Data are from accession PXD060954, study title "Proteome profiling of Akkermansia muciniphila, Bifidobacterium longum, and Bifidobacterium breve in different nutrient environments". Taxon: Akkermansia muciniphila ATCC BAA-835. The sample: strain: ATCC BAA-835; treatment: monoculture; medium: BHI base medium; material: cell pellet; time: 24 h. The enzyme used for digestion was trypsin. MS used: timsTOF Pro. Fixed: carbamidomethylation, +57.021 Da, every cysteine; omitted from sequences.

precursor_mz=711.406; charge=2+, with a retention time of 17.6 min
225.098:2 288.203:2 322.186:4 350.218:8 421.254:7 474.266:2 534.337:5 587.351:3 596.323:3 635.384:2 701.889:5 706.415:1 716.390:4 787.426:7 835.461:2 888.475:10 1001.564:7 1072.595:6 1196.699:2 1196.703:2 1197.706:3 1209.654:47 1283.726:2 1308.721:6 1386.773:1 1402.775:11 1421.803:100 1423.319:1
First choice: IVHALTAELGELR
Match probability: 99%
Alternatives: none in contention
PTMs: none
Elemental formula: C63H108N18O19
Theoretical neutral mass: 1420.8038 Da
Bonds covered: 10 of 12
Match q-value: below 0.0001
From protein: Prepilin-type N-terminal cleavage/methylation domain-containing protein (Amuc_1524, B2ULF8)
Species: Akkermansia muciniphila
Order taken from the database: G10-E11, L12-R13
Assigned peaks:
y2+: 288.203
HAL internal: 322.186
b3+: 350.218
b4+: 421.254
y4+: 474.266
b5+: 534.337
y5+: 587.351
y11-H2O++: 596.323
b6+: 635.384
b7+: 706.415
y6+: 716.390
y7+: 787.426
b8+: 835.461
y8+: 888.475
y9+: 1001.564
y10+: 1072.595
y11+: 1209.654
y12+: 1308.721
precursor+: 1421.803